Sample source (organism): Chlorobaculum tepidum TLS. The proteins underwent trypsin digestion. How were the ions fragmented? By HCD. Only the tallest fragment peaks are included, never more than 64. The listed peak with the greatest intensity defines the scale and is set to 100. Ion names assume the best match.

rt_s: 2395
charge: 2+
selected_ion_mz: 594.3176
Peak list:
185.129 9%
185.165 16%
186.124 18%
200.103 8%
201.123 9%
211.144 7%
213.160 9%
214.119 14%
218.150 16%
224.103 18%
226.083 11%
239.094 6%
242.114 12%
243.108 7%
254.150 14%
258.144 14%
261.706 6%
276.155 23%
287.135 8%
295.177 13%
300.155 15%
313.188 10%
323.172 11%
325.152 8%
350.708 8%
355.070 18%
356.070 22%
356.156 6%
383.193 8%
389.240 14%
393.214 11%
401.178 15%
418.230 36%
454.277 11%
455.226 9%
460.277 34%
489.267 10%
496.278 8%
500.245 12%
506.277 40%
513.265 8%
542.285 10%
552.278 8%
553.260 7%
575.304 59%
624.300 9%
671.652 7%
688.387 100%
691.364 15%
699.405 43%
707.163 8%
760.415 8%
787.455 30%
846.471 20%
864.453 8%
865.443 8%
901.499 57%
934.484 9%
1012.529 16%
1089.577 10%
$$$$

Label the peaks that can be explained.
- 688.387: y6
- 575.304: y5
- 901.499: y8
- 506.277: y9-H2O 2+
- 460.277: y4
- 787.455: y7
- 276.155: y2
- 186.124: internal NV-CO
- 1012.529: y9-NH3
- 185.165: internal VL-CO
- 300.155: internal LDA
- 401.178: b4
- 389.240: y3
- 214.119: internal NV
- 258.144: y2-H2O
- 500.245: b5
- 542.285: y10-NH3 2+
- 185.129: internal AL
- 213.160: internal VL
- 200.103: internal AQ
- 287.135: b3
- 243.108: internal QN

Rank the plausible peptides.
SAQNVLDALEK [99%]

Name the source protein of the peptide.
DNA ligase (ligA, Q8KF74), residues 499 to 509.

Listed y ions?
y2, y3, y4, y5, y6, y7 and y8.

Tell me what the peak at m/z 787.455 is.
m/z 787.455 corresponds to y7, i.e. the last 7 residues (VLDALEK), charge 1+.